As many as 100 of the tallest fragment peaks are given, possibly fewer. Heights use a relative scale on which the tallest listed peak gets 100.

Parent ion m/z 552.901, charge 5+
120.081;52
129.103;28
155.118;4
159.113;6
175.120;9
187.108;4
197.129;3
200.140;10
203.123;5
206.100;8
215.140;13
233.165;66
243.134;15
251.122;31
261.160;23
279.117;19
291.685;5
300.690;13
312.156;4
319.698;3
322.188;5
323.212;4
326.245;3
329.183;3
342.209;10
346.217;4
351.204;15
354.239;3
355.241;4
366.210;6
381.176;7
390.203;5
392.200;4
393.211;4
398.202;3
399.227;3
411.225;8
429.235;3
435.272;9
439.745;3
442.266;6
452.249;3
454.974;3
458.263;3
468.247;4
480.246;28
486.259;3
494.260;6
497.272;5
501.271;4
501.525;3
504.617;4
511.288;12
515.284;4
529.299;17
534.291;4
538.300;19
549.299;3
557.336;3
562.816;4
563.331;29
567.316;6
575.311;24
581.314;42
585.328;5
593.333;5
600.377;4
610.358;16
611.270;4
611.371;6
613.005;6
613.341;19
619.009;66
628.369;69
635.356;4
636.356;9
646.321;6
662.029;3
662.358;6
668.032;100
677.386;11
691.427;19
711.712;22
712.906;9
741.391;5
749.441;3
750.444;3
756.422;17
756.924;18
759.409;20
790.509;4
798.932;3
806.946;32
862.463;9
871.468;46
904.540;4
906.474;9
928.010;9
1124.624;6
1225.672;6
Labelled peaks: 175.120: y1 +R, 322.188: y2 +F, 435.272: y3 +L, 563.331: y4 +Q, 691.427: y5 +K, 346.217: y5^2, 904.540: y7 +NV, 1124.624: y9 +GY, 562.816: y9^2, 1225.672: y10 +T, 613.341: y10^2, 677.386: y11^2 +K, 712.906: y12^2 +A, 756.422: y13^2 +S, 504.617: y13^3, 806.946: y14^2 +T, 538.300: y14^3, 871.468: y15^2 +E, 581.314: y15^3, 928.010: y16^2 +I, 619.009: y16^3, 668.032: y17^3 +F, 711.712: y18^3 +M, 200.140: b2 +AK, 329.183: b3 +E, 442.266: b4 +L, 529.299: b5 +S, 628.369: b6 +V, 759.409: b7 +M, 906.474: b8 +F, 862.463: y15-H2O^2, 312.156: b3-NH3, 511.288: b5-H2O, 610.358: b6-H2O, 741.391: b7-H2O, 600.377: a6, 549.299: prec-H2O^5, 159.113: int SV-CO, 187.108: int SV, 215.140: int EL-CO, 233.165: int FI-CO, 243.134: int EL, 251.122: int MF-CO, 261.160: int FI, 279.117: int MF, 390.203: int FIE, 392.200: int MFI, 429.235: int ELSV, 458.263: int KELS, 120.081: Imm-F, 756.924: y13^2 isotope
First choice: AKELSVMFIETSAKTGYNVKQLFR
How sure: 99%
Calculated monoisotopic mass: 2759.4680 Da; Matched intensity: 75%; Protein match: Ras-related protein Rab-6B (RAB6B, Q9NRW1); Residues: 145-168; Taxon: Homo sapiens; Precursor neutral mass: 2759.469 Da; Order not shown by the fragments: A1-K2, G16-Y17, N18-V19

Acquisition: Sample source (organism): Homo sapiens. Cleaved with trypsin. Spectra were acquired by HCD fragmentation.